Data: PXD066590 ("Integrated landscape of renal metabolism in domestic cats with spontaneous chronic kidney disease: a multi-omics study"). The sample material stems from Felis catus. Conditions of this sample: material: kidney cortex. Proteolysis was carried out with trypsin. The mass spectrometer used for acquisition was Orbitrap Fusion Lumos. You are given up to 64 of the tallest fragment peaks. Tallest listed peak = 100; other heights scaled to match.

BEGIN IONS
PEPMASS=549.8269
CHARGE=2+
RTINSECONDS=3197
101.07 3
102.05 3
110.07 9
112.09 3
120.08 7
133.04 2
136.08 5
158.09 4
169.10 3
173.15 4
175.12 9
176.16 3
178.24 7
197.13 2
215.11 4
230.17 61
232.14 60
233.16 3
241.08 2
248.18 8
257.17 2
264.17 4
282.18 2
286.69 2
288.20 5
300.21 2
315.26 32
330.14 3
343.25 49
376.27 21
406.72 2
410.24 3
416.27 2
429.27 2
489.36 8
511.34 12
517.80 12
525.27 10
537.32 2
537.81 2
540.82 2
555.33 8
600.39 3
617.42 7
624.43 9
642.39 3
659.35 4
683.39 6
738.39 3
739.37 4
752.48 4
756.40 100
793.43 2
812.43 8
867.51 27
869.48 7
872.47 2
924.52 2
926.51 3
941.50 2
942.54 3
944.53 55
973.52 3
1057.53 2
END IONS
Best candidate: [TMT6plex]-IPALQDGR
Reliability: 99%
Modified residues: a TMT 6/10/11-plex tag on the N-terminus
Error: -0.3 ppm
Share of listed intensity explained: 63%
Cleavages seen: 7 of 7
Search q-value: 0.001
Measured neutral mass: 1097.639 Da
Fragment ions: immonium Q 101.07; immonium R-NH3 112.09; y1-NH3 158.09; int(PA) 169.10; y1 175.12; y2-NH3 215.11; intact tag 230.17; y2 232.14; int(PAL) 282.18; a1 315.26; y3-NH3 330.14; b1 343.25; int(PALQ) 410.24; b3 511.34; int(PALQD) 525.27; p-H2O²⁺ 540.82; b4 624.43; y6 659.35; y7-H2O 738.39; y7-NH3 739.37; b5 752.48; y7 756.40; b6 867.51